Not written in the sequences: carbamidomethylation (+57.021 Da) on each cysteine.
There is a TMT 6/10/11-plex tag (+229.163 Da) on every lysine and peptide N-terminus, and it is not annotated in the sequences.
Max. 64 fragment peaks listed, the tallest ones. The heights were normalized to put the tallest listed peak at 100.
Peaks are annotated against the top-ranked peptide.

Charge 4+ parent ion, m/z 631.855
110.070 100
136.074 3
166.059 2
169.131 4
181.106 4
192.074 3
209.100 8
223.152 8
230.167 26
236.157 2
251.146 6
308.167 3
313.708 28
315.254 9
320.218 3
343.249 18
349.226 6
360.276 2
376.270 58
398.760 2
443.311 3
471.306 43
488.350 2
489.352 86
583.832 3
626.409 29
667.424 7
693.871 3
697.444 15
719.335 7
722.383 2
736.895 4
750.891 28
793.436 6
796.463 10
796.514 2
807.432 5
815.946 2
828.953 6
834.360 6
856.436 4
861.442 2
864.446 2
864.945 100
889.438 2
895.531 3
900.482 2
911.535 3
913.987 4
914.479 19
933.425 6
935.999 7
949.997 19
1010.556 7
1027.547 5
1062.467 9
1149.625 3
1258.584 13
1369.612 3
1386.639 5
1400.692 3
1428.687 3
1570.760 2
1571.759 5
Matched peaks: y1 +K (376.270) | y2 +L (489.352) | y3 +H (626.409) | y3 2+ (313.708) | y4 +A (697.444) | y4 2+ (349.226) | y5 +V (796.514) | y5 2+ (398.760) | y6 +D (911.535) | y16 2+ (1027.547) | b1 +I (343.249) | b2 +Q (471.306) | b4 +PV (667.424) | b5 +E (796.463) | b6 +V (895.531) | b7 +D (1010.556) | b8 2+ +R (583.832) | b10 2+ +YG (693.871) | b11 2+ +N (750.891) | b12 2+ +I (807.432) | b13 2+ +D (864.945) | b14 2+ +V (914.479) | b15 2+ +A (949.997) | b8-NH3 (1149.625) | b13-NH3 2+ (856.436) | a1 (315.254) | a2 (443.311) | internal AH-CO (181.106) | internal AH (209.100) | internal HL-CO (223.152) | internal HL (251.146) | internal VAH (308.167) | imm H (110.070) | imm Y (136.074) | whole tag (230.167)
Rank 1: IQPVEVDRYGNIDVAHLK
Confidence: 0.99
Mods: only the fixed ones
Molecular formula: C108[13C]8H188N28[15N]2O32
Calculated mass: 2523.4215 Da
Intensity explained: 85%
Bond coverage: 15 of 17
Source protein: Glycine dehydrogenase (decarboxylating), mitochondrial (Gldc, Q91W43)
Protein positions: 670-687
Measured neutral mass: 2523.391 Da
Order not shown by the fragments: P3-V4, Y9-G10

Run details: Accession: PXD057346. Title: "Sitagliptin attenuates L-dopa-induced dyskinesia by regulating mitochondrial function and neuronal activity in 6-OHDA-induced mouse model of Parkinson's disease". The biological material was derived from Mus musculus. Recorded for this sample: run type: fraction series; material: striatum; mixed conditions: vehicle + L-dopa and sitagliptin + L-dopa; fraction: fraction 05. Proteolytic enzyme: trypsin. Instrument and fragmentation method: Orbitrap Exploris 240, HCD.